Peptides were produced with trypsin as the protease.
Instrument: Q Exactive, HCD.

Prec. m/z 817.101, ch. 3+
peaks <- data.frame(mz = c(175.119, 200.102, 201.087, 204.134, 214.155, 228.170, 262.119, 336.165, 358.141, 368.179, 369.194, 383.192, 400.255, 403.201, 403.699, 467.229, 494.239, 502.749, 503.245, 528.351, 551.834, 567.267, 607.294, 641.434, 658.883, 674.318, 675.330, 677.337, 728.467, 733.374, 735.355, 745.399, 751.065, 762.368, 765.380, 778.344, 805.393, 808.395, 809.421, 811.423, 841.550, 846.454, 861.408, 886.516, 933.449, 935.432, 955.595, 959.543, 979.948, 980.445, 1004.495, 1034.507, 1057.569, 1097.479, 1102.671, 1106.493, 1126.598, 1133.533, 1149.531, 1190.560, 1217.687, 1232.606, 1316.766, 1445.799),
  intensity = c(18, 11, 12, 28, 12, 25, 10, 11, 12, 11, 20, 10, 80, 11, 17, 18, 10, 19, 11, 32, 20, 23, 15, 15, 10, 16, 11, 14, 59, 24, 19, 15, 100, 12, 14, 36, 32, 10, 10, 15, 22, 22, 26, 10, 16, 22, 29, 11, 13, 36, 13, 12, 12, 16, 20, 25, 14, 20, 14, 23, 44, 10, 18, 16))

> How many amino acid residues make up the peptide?
23 residues long.

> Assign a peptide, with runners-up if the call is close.
TPHGVNAQQAEVDFNLSIKPVGK
Estimated confidence: very high, 99%

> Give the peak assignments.
200.10: internal AQ, 201.09: internal AE, 204.13: y2, 262.12: internal FN, 336.17: b3, 400.26: y4, 403.20: b8 2+, 467.23: b9 2+, 494.24: b10-NH3 2+, 502.75: b10 2+, 528.35: y5, 551.83: y10 2+, 567.27: b11 2+, 641.43: y6, 658.88: y12 2+, 674.32: b13 2+, 677.34: b7, 728.47: y7, 751.07: y21 3+, 805.39: b8, 811.42: prec-NH3 3+, 841.55: y8, 861.41: b16 2+, 933.45: b9, 955.60: y9, 1004.50: b10, 1057.57: y20 2+, 1102.67: y10, 1133.53: b11, 1217.69: y11, 1232.61: b12, 1316.77: y12, 1445.80: y13